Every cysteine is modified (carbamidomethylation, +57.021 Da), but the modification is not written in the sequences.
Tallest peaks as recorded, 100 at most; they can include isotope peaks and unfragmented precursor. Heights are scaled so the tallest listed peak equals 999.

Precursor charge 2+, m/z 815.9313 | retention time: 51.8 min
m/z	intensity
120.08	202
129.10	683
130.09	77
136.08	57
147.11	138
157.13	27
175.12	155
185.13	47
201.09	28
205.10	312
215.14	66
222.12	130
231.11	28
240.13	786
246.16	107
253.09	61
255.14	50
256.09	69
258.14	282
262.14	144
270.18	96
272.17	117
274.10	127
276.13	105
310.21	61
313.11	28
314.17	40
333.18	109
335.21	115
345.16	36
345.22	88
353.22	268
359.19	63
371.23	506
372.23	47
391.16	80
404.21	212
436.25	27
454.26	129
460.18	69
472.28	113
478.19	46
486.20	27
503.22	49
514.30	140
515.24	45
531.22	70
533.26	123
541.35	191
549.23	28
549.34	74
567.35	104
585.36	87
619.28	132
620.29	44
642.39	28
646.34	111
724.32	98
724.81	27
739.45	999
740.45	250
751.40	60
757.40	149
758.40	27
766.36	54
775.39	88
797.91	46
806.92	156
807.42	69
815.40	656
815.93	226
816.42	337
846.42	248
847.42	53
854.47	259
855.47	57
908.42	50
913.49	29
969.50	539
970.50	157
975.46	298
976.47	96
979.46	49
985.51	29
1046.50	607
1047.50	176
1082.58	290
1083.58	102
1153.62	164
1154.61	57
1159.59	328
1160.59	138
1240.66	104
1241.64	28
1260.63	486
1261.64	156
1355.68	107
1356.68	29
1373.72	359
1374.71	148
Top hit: EKLTLAEAELEAADK
Certainty: 99%
Elemental formula: C70H119N17O27
Bond coverage: 14 of 14
From protein: Inner membrane protein YqiK (MXAN_3571, Q1D6G2)
Measured neutral mass: 1629.848 Da
Peaks accounted for: 129.10 [y1-H2O]; 130.09 [y1-NH3]; 147.11 [y1]; 157.13 [internal LA-CO]; 185.13 [internal LA]; 201.09 [internal AE]; 215.14 [internal LT]; 240.13 [b2-H2O]; 258.14 [b2]; 262.14 [y2]; 314.17 [internal LAE]; 333.18 [y3]; 353.22 [b3-H2O]; 371.23 [b3]; 372.23 [b3 M+1]; 404.21 [y4]; 454.26 [b4-H2O]; 472.28 [b4]; 515.24 [y5-H2O]; 533.26 [y5]; 567.35 [b5-H2O]; 585.36 [b5]; 646.34 [y6]; 751.40 [y14^2+]; 775.39 [y7]; 806.92 [prec-H2O^2+]; 807.42 [prec-NH3^2+]; 815.93 [prec^2+]; 846.42 [y8]; 847.42 [y8 M+1]; 975.46 [y9]; 976.47 [y9 M+1]; 1046.50 [y10]; 1047.50 [y10 M+1]; 1159.59 [y11]; 1160.59 [y11 M+1]; 1260.63 [y12]; 1261.64 [y12 M+1]; 1373.72 [y13]; 1374.71 [y13 M+1]
Further peaks fit a co-eluting peptide: GETTYVAAAFPSACGK, 2+, precursor 815.38. Ions: 619.28 [y6]; 766.36 [y7]; 908.42 [y9]; 979.46 [y10]

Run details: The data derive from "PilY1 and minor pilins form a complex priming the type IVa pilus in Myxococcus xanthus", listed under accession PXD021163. The sample derives from Myxococcus xanthus DK 1622. Sample conditions: strain: DK1622 derivative. Digestion enzyme: trypsin. Source instrument: Q Exactive.